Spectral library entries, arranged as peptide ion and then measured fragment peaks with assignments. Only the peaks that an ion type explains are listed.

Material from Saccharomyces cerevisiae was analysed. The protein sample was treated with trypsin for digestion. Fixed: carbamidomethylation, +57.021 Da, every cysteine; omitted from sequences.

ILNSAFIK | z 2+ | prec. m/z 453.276
(120.081 111) "Imm-F"
(129.102 449) "y1-H2O"
(130.086 339) "y1-NH3"
(147.113 671) "y1"
(199.180 337) "a2"
(227.175 315) "b2"
(242.186 116) "y2-H2O"
(260.197 999) "y2"
(273.119 75) "internal NSA"
(420.187 69) "internal NSAF"
(565.334 59) "y5"
(679.377 199) "y6"
(792.459 161) "y7"
Reliability: high, 99%

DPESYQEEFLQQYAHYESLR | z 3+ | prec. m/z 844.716
(175.118 315) "y1"
(185.091 717) "a2"
(195.075 250) "b2-H2O"
(199.107 303) "internal PE-CO"
(201.123 136) "internal SL"
(213.087 597) "b2"
(227.102 560) "internal PE"
(230.113 232) "internal QE-CO"
(240.097 159) "internal QE-H2O"
(242.150 158) "internal LQ"
(258.108 379) "internal QE"
(292.130 165) "internal YQ"
(314.134 202) "a3"
(324.117 276) "b3-H2O"
(342.130 475) "b3"
(369.140 154) "internal QEE-H2O"
(375.235 312) "y3"
(387.152 173) "internal QEE"
(406.163 193) "internal EEF"
(411.152 491) "b4-H2O"
(429.161 241) "b4"
(504.277 279) "y4"
(639.307 194) "y10-NH3++"
(667.339 623) "y5"
(804.399 717) "y6"
(875.439 748) "y7"
(906.932 166) "y14++"
(1038.500 945) "y8"
(1149.530 299) "y9-NH3"
(1166.560 785) "y9"
(1277.588 305) "y10-NH3"
(1294.616 999) "y10"
(1407.694 422) "y11"
(1554.762 257) "y12"
Reliability: high, 99%

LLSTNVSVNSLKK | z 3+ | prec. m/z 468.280
(129.102 364) "y1-H2O"
(130.086 105) "y1-NH3"
(147.112 172) "y1"
(159.112 44) "internal VS-CO"
(161.091 105) "internal ST-CO"
(171.075 68) "internal ST-H2O"
(173.128 54) "internal LS-CO"
(183.112 59) "internal LS-H2O"
(186.123 145) "internal NV-CO"
(187.107 44) "internal VS"
(189.086 128) "internal ST"
(199.180 704) "a2"
(201.123 76) "internal LS"
(214.118 73) "internal NV"
(216.097 106) "internal TN"
(227.175 150) "b2"
(242.184 66) "internal LK"
(257.196 39) "y2-H2O"
(275.207 146) "y2"
(283.140 41) "internal NVS-H2O"
(285.119 105) "internal STN-H2O"
(301.150 46) "internal NVS"
(303.129 150) "internal STN"
(315.167 64) "internal TNV"
(388.291 55) "y3"
(402.200 86) "internal STNV"
(416.212 35) "internal LSTN"
(475.323 88) "y4"
(536.807 43) "y10-NH3++"
(545.317 75) "y10++"
(588.831 134) "y11++"
(645.373 47) "y12++"
(688.434 222) "y6"
(758.446 60) "y7-NH3"
(775.466 999) "y7"
(874.534 275) "y8"
(971.544 75) "y9-NH3"
(988.576 320) "y9"
(1089.622 57) "y10"
(1176.650 50) "y11"
Reliability: high, 99%

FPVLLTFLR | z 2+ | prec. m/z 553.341
(120.080 341) "Imm-F"
(169.133 293) "internal PV-CO"
(197.128 223) "internal PV"
(217.133 299) "a2"
(245.128 240) "b2"
(310.212 177) "internal PVL"
(536.317 231) "y4"
(649.403 542) "y5"
(762.485 999) "y6"
(861.556 775) "y7"
(958.604 230) "y8"
Reliability: high, 99%

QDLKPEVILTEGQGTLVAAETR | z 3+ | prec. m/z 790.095
(175.119 139) "y1"
(186.088 99) "internal GQ"
(187.144 92) "internal LT-CO"
(197.128 87) "internal LT-H2O"
(215.138 89) "internal LT"
(226.081 75) "b2-H2O"
(227.102 136) "internal PE"
(231.096 129) "internal TE"
(244.094 124) "b2"
(276.167 391) "y2"
(326.171 227) "internal PEV"
(357.178 157) "b3"
(405.208 75) "y3"
(439.257 142) "internal PEVI"
(476.248 194) "y4"
(547.284 609) "y5"
(552.342 80) "internal PEVIL"
(560.817 63) "b10-NH3++"
(646.352 687) "y6"
(759.437 400) "y7"
(793.418 222) "b7-NH3"
(810.439 261) "b7"
(860.485 362) "y8"
(899.497 67) "y9-H2O"
(900.474 82) "y9-NH3"
(906.500 125) "b8-NH3"
(917.504 999) "y9"
(923.519 305) "b8"
(1045.564 208) "y10"
(1084.567 69) "y11-H2O"
(1085.560 135) "y11-NH3"
(1102.586 680) "y11"
(1214.596 120) "y12-NH3"
(1231.634 280) "y12"
(1314.670 76) "y13-H2O"
(1315.672 86) "y13-H2O isotope"
(1332.670 276) "y13"
(1541.819 82) "y15-NH3"
Reliability: high, 99%